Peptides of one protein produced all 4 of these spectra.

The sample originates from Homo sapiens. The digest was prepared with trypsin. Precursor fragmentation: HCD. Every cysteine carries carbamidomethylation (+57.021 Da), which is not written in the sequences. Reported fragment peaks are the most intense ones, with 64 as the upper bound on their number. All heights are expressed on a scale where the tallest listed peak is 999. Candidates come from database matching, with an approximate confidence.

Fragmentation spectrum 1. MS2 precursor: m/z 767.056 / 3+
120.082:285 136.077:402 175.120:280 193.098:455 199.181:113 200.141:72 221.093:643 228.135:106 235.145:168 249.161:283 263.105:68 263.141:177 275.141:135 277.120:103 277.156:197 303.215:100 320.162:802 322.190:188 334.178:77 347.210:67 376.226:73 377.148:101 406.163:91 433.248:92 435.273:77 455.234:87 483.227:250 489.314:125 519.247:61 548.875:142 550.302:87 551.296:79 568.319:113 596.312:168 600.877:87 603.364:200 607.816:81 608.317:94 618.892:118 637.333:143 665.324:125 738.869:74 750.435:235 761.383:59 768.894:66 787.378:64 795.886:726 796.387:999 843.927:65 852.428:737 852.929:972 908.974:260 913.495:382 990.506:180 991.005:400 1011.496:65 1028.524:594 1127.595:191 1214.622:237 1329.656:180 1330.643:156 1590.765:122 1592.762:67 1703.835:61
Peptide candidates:
1. GYVYIIGGFDSVDYFNSVKR: 99%
What each peak is:
120.082 285 immonium F
136.077 402 immonium Y
175.120 280 y1
193.098 455 a2
199.181 113 none
200.141 72 none
221.093 643 b2
228.135 106 int. IGG
235.145 168 int. YV-CO
249.161 283 int. YI-CO
263.105 68 int. FD
263.141 177 int. YV
275.141 135 none
277.120 103 none
277.156 197 int. YI
303.215 100 y2
320.162 802 b3
322.190 188 none
334.178 77 none
347.210 67 none
376.226 73 int. VYI
377.148 101 int. GGFD
406.163 91 none
433.248 92 none
435.273 77 none
455.234 87 a4
483.227 250 b4
489.314 125 y4
519.247 61 none
548.875 142 none
550.302 87 none
551.296 79 none
568.319 113 a5
596.312 168 b5
600.877 87 none
603.364 200 y5
607.816 81 y10 2+
608.317 94 y10 2+ 13C
618.892 118 none
637.333 143 none
665.324 125 y11 2+
738.869 74 y12 2+
750.435 235 y6
761.383 59 parent-NH3 3+
768.894 66 none
787.378 64 y14-NH3 2+
795.886 726 y14 2+
796.387 999 y14 2+ 13C
843.927 65 none
852.428 737 y15 2+
852.929 972 y15 2+ 13C
908.974 260 y16 2+
913.495 382 y7
990.506 180 y17 2+
991.005 400 y17 2+ 13C
1011.496 65 y8-NH3
1028.524 594 y8
1127.595 191 y9
1214.622 237 y10
1329.656 180 y11
1330.643 156 none
1590.765 122 y14
1592.762 67 none
1703.835 61 y15

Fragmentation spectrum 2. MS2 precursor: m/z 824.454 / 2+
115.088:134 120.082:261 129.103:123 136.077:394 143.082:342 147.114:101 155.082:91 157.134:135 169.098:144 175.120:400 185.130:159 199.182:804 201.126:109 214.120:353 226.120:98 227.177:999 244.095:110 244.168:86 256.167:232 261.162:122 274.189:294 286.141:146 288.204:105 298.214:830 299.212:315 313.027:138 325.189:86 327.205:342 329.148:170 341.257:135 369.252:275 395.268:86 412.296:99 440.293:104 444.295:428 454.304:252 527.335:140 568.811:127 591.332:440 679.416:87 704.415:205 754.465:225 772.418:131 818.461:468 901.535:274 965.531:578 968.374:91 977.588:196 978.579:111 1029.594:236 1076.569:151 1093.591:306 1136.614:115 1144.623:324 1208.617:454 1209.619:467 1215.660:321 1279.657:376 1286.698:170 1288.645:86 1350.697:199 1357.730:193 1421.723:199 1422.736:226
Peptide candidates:
1. LLAAADQFNIM(+15.99)GIVR: 99%
What each peak is:
115.088 134 int. AA-CO
120.082 261 immonium F
129.103 123 none
136.077 394 none
143.082 342 int. AA
147.114 101 none
155.082 91 none
157.134 135 int. LA-CO
169.098 144 none
175.120 400 y1
185.130 159 int. LA
199.182 804 a2
201.126 109 none
214.120 353 int. AAA
226.120 98 none
227.177 999 b2
244.095 110 int. DQ
244.168 86 none
256.167 232 int. LAA
261.162 122 none
274.189 294 y2
286.141 146 none
288.204 105 none
298.214 830 b3
299.212 315 none
313.027 138 none
325.189 86 none
327.205 342 int. LAAA
329.148 170 int. AAAD
341.257 135 a4
369.252 275 b4
395.268 86 none
412.296 99 a5
440.293 104 b5
444.295 428 y4
454.304 252 none
527.335 140 y5-CH4SO
568.811 127 none
591.332 440 y5
679.416 87 none
704.415 205 y6
754.465 225 y7-CH4SO
772.418 131 none
818.461 468 y7
901.535 274 y8-CH4SO
965.531 578 y8
968.374 91 none
977.588 196 none
978.579 111 none
1029.594 236 y9-CH4SO
1076.569 151 y9-NH3
1093.591 306 y9
1136.614 115 none
1144.623 324 y10-CH4SO
1208.617 454 y10
1209.619 467 y10 13C
1215.660 321 y11-CH4SO
1279.657 376 y11
1286.698 170 y12-CH4SO
1288.645 86 none
1350.697 199 y12
1357.730 193 y13-CH4SO
1421.723 199 y13
1422.736 226 y13 13C

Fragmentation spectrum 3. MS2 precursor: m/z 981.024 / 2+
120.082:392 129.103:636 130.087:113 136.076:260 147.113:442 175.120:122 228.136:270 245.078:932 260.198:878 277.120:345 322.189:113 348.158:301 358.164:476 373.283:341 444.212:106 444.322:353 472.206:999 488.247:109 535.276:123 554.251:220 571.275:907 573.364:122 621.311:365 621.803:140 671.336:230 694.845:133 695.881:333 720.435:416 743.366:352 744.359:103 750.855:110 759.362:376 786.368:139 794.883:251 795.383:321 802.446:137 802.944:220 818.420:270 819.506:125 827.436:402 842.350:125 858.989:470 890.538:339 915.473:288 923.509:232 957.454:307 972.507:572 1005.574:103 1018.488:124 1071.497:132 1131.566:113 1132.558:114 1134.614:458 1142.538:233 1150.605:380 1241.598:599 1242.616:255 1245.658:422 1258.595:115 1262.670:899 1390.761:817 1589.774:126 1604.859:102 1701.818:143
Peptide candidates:
1. DELNVKQEDAVFEAILK: 99%
What each peak is:
120.082 392 immonium F
129.103 636 y1-H2O
130.087 113 y1-NH3
136.076 260 none
147.113 442 y1
175.120 122 none
228.136 270 int. LN
245.078 932 b2
260.198 878 y2
277.120 345 int. FE
322.189 113 none
348.158 301 int. FEA
358.164 476 b3
373.283 341 y3
444.212 106 a4
444.322 353 y4
472.206 999 b4
488.247 109 none
535.276 123 none
554.251 220 b5-NH3
571.275 907 b5
573.364 122 y5
621.311 365 b11 2+
621.803 140 none
671.336 230 none
694.845 133 b12 2+
695.881 333 y12 2+
720.435 416 y6
743.366 352 none
744.359 103 none
750.855 110 b13-NH3 2+
759.362 376 b13 2+
786.368 139 b14-NH3 2+
794.883 251 b14 2+
795.383 321 b14 2+ 13C
802.446 137 y14 2+
802.944 220 y14 2+ 13C
818.420 270 none
819.506 125 y7
827.436 402 b7
842.350 125 none
858.989 470 y15 2+
890.538 339 y8
915.473 288 none
923.509 232 y16 2+
957.454 307 none
972.507 572 parent-NH3 2+
1005.574 103 y9
1018.488 124 none
1071.497 132 b9
1131.566 113 none
1132.558 114 none
1134.614 458 y10
1142.538 233 b10
1150.605 380 none
1241.598 599 b11
1242.616 255 none
1245.658 422 y11-NH3
1258.595 115 none
1262.670 899 y11
1390.761 817 y12
1589.774 126 none
1604.859 102 none
1701.818 143 b15

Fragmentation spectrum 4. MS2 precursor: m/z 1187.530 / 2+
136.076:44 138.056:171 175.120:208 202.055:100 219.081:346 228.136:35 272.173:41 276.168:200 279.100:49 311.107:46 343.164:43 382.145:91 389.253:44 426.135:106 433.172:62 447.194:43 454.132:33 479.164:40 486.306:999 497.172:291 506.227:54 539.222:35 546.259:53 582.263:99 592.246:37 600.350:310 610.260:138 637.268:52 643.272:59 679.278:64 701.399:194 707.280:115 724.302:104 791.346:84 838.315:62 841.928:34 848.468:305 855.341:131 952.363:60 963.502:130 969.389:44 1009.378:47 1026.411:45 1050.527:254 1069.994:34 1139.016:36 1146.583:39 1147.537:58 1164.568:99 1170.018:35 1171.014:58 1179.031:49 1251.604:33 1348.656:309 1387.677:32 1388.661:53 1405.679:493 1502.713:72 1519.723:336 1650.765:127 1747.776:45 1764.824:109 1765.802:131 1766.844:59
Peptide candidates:
1. AM(+15.99)YDLNMNGPSNSDFTNPLTR: 99%
What each peak is:
136.076 44 immonium Y
138.056 171 none
175.120 208 y1
202.055 100 none
219.081 346 b2
228.136 35 int. LN
272.173 41 none
276.168 200 y2
279.100 49 int. YD
311.107 46 int. M(+15.99)Y
343.164 43 int. DLN
382.145 91 b3
389.253 44 y3
426.135 106 int. M(+15.99)YD
433.172 62 b4-CH4SO
447.194 43 none
454.132 33 none
479.164 40 b4-H2O
486.306 999 y4
497.172 291 b4
506.227 54 int. YDLN
539.222 35 int. M(+15.99)YDL
546.259 53 b5-CH4SO
582.263 99 a5
592.246 37 b5-H2O
600.350 310 y5
610.260 138 b5
637.268 52 none
643.272 59 none
679.278 64 none
701.399 194 y6
707.280 115 b6-NH3
724.302 104 b6
791.346 84 b7-CH4SO
838.315 62 b7-NH3
841.928 34 none
848.468 305 y7
855.341 131 b7
952.363 60 b8-NH3
963.502 130 y8
969.389 44 b8
1009.378 47 b9-NH3
1026.411 45 b9
1050.527 254 y9
1069.994 34 none
1139.016 36 none
1146.583 39 none
1147.537 58 y10-NH3
1164.568 99 y10
1170.018 35 none
1171.014 58 none
1179.031 49 none
1251.604 33 y11
1348.656 309 y12
1387.677 32 y13-H2O
1388.661 53 y13-NH3
1405.679 493 y13
1502.713 72 none
1519.723 336 y14
1650.765 127 y15
1747.776 45 y16-NH3
1764.824 109 none
1765.802 131 none
1766.844 59 none

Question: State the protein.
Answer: Kelch-like protein 10 (KLHL10, Q6JEL2).

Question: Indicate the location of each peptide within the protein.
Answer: LLAAADQFNIMGIVR (112-126), DELNVKQEDAVFEAILK (193-209), AMYDLNMNGPSNSDFTNPLTR (265-285), GYVYIIGGFDSVDYFNSVKR (339-358).

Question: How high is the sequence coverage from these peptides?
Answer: Coverage = 73/608 residues = 12%.